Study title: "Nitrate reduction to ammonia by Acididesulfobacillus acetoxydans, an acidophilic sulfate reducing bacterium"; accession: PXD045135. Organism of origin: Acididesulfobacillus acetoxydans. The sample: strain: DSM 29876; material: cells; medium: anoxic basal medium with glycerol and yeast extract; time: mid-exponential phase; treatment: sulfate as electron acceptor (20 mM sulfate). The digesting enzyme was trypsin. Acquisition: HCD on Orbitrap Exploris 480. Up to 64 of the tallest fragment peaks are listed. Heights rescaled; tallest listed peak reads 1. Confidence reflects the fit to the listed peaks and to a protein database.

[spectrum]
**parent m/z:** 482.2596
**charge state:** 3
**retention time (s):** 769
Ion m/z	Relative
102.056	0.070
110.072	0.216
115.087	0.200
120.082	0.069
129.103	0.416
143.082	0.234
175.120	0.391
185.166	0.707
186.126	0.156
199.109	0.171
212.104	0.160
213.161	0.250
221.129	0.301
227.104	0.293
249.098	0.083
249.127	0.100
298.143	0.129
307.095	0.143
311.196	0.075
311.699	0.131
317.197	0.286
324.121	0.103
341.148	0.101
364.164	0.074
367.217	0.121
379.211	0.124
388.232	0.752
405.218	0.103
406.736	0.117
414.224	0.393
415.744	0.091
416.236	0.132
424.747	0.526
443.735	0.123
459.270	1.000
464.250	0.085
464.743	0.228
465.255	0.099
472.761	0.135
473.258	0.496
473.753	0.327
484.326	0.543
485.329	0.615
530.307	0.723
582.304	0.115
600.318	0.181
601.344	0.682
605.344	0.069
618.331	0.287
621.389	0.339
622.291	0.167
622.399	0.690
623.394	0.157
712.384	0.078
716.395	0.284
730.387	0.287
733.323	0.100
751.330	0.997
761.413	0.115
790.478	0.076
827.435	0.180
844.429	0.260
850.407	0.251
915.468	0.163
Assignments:
175.120	y1
317.197	y3
388.232	y4
459.270	y5
530.307	y6
601.344	y7
730.387	y8
827.435	y9
414.224	y9^2+
464.743	y10^2+
186.126	b2
416.236	b4
618.331	b6
844.429	b8
915.468	b9
600.318	b13^2+
712.384	y8-H2O
405.218	y9-H2O^2+
298.143	internal PEA
102.056	immonium E
Likeliest peptide: GKMVTTPEAAAAAAR
How sure: 99%
PTMs: none; Molecular formula: C60H105N19O20S; Precursor mass error: +4.5 ppm; Share of listed intensity explained: 38%; Protein: Succinate--CoA ligase [ADP-forming] subunit beta (sucC, A0A8S0WFY4); Position in protein: 22-36; Organism: Acididesulfobacillus acetoxydans; Precursor neutral mass: 1443.757 Da